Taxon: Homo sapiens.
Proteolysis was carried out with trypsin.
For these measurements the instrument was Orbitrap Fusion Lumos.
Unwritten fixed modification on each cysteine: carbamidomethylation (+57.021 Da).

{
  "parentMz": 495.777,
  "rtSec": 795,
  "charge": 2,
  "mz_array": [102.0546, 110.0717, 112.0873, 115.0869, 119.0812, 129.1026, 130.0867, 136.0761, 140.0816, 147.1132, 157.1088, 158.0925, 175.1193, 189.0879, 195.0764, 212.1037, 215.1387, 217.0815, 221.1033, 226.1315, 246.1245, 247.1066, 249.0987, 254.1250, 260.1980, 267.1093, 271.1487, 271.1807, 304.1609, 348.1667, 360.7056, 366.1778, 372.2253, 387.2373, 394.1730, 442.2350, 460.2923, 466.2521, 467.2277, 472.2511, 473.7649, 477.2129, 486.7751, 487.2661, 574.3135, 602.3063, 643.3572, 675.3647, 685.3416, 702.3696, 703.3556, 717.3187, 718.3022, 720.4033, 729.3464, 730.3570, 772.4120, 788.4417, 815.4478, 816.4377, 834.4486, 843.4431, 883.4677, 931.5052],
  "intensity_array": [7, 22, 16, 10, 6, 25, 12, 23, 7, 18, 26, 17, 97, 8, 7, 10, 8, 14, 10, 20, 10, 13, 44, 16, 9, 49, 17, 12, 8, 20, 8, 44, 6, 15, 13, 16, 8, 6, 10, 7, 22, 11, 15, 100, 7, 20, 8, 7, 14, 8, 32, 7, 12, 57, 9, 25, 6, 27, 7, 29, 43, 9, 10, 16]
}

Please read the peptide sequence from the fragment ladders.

The precursor m/z of 495.777 at charge 2+ translates to a neutral mass of 989.539 Da.

Series: y; read from: C-terminus; start: water plus a proton (19.018):
y1 175.1193: +156.1015 = R
y(n) 460.2923: +285.1730 = residues not identified by this step
y(n) 720.4033: +260.1110 = a gap that could be L/I + M(+15.99), or P + Y
y(n) 834.4486: +114.0453 = N
From the final y ion to the whole peptide (MH+): 156.10 = R

b ions read from the N-terminal end; the starting point is a proton (1.007):
b2 271.1487: +270.1414 = a gap that could be N + R
b(n) 602.3063: +331.1576 = residues not identified by this step
b(n) 703.3556: +101.0493 = T
b(n) 816.4377: +113.0821 = L/I
From the last b ion to the whole peptide (MH+, less water): 156.10 = R

From b 602.3063, y 460.2923 and the neutral mass: 71.04 = A

Combined: RN[260.1110 Da]ATLR. These steps give only the mass of each gap. Each L may be isoleucine.

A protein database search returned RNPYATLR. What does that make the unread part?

The gap of 260.1110 is PY, calculated 260.116.
Peptide mass: 989.541 Da (calculated).

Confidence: 99%
Assigned peaks: precursor-NH3 2+ at 487.2661, y1 at 175.1193, y6 at 720.4033, y7 at 834.4486, b6 at 703.3556, b7 at 816.4377, a7 at 788.4417, y1-H2O at 157.1088, Imm-Y at 136.0761, b5 at 602.3063, y1-NH3 at 158.0925, b2 at 271.1487, b2-NH3 at 254.1250, Imm-R-NH3 at 112.0873, precursor-H2O 2+ at 486.7751, b6-H2O at 685.3416, y2-NH3 at 271.1807, int(NP) at 212.1037, y6 2+ at 360.7056, y4 at 460.2923, int(TL) at 215.1387, a5 at 574.3135, y3-NH3 at 372.2253